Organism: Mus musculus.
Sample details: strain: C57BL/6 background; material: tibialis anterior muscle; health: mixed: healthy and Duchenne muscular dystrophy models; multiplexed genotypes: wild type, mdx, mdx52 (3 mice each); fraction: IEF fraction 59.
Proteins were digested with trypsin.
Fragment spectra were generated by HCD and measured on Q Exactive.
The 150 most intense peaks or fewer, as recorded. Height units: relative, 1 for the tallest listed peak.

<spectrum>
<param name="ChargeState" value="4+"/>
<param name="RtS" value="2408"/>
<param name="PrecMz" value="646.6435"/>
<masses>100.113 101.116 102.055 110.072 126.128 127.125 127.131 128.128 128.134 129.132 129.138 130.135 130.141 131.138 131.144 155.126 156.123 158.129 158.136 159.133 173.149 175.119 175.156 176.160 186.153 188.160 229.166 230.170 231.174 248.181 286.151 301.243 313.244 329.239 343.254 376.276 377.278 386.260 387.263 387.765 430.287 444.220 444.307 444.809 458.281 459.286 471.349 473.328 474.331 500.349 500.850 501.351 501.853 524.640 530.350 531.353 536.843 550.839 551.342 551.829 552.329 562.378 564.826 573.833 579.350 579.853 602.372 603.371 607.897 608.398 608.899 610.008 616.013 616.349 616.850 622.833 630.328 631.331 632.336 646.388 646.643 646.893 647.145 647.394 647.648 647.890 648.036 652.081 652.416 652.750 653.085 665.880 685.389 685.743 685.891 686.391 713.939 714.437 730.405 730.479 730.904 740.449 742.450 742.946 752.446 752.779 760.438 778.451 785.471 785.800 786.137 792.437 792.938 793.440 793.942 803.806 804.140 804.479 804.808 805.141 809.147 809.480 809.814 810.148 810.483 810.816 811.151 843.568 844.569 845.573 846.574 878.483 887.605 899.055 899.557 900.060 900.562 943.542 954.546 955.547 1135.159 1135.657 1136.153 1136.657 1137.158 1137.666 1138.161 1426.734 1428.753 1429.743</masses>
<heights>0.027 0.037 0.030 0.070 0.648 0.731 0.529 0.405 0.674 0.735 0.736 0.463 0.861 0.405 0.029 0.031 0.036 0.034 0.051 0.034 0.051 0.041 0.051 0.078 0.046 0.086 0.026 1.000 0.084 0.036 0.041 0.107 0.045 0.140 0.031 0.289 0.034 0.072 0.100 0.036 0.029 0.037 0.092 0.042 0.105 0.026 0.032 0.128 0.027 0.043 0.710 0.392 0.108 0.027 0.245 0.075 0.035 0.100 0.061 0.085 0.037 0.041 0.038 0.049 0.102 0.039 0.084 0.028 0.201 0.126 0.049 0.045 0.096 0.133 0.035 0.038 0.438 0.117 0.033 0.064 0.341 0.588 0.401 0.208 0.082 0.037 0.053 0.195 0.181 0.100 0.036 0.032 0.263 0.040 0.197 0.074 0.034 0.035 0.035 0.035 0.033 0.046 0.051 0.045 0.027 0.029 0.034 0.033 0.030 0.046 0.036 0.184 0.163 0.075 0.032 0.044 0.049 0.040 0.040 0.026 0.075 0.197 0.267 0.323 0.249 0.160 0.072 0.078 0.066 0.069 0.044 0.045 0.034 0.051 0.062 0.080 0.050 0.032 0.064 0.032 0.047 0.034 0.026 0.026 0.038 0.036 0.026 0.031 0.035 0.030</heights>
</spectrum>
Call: [TMT6plex]-VEGDLK[TMT6plex]GPDVDIK[TMT6plex]GPK[TMT6plex]
Probability: 99%
Close rivals: none found
Precursor error: -0.2 ppm | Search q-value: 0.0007 | Protein: AHNAK nucleoprotein (Ahnak, E9Q616) | Stretches of unproven order: G3-D4, L5-K6, P8-D9, V10-D11
Interpreted peaks: [(230.170, "intact tag"), (130.141, "reporter ion"), (129.138, "reporter ion"), (129.132, "reporter ion"), (127.125, "reporter ion"), (500.850, "y5^2"), (128.134, "reporter ion"), (126.128, "reporter ion"), (646.893, "p^4 isotope"), (127.131, "reporter ion"), (130.135, "reporter ion"), (630.328, "b4"), (128.128, "reporter ion"), (131.138, "reporter ion"), (647.145, "p^4 2nd isotope"), (501.351, "y5^2 isotope"), (646.643, "p^4"), (376.276, "y1"), (685.389, "b9^2"), (530.350, "y3"), (647.394, "p^4 3rd isotope"), (607.897, "y7^2"), (685.891, "b9^2 isotope"), (652.081, "y12^3"), (792.437, "b11^2"), (652.416, "y12^3 isotope"), (792.938, "b11^2 isotope"), (329.239, "b1"), (473.328, "y2"), (608.398, "y7^2 isotope"), (631.331, "b4 isotope"), (501.853, "y5^2 2nd isotope"), (301.243, "a1"), (458.281, "b2"), (579.350, "b7^2"), (550.839, "b6^2"), (652.750, "y12^3 2nd isotope"), (444.307, "y4^2"), (231.174, "intact tag isotope"), (793.440, "b11^2 2nd isotope"), (531.353, "y3 isotope"), (686.391, "b9^2 2nd isotope"), (551.342, "b6^2 isotope"), (742.450, "y10^2"), (608.899, "y7^2 2nd isotope"), (742.946, "y10^2 isotope"), (444.809, "y4^2 isotope"), (579.853, "b7^2 isotope"), (653.085, "y12^3 3rd isotope"), (714.437, "y9^2 isotope"), (713.939, "y9^2"), (887.605, "y4"), (377.278, "y1 isotope"), (632.336, "b4 2nd isotope"), (793.942, "b11^2 3rd isotope"), (471.349, "internal LK[TMT6plex]"), (102.055, "Imm-E"), (131.144, "reporter ion"), (430.287, "a2"), (752.779, "y15^3 isotope"), (752.446, "y15^3"), (474.331, "y2 isotope"), (459.286, "b2 isotope")]